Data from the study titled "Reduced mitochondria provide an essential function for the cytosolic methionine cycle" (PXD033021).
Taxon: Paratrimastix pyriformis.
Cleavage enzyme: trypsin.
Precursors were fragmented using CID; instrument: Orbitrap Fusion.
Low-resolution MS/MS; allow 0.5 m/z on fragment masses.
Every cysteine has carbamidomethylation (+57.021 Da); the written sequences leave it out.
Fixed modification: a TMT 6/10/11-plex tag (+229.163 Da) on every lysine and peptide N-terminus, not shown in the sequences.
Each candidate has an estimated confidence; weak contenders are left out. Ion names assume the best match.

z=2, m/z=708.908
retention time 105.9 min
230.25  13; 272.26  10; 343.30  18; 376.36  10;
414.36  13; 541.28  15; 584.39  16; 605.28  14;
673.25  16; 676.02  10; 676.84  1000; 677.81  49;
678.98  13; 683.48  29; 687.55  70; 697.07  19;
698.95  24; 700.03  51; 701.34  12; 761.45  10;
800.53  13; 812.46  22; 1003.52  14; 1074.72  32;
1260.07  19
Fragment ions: y2 +PR (272.26), y10 (1074.72), b1 +L (343.30), b4 +AGL (584.39), b5 +V (683.48), b6 +E (812.46), parent-H2O^2 (700.03)
Ranking:
  LAGLVEM[Oxidation]SVPR: fairly confident
Modifications: oxidation on M7 | Calculated mass: 1415.8009 Da | Share of listed intensity explained: 12% | Bond coverage: 5 of 10 | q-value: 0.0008 | From protein: Importin subunit beta-1 (PAPYR_1451, A0ABQ8USY4) | Location: 404-414 | Neutral mass: 1415.801 Da | Order not fixed by the main ion series: A2-L4, M7-V9, P10-R11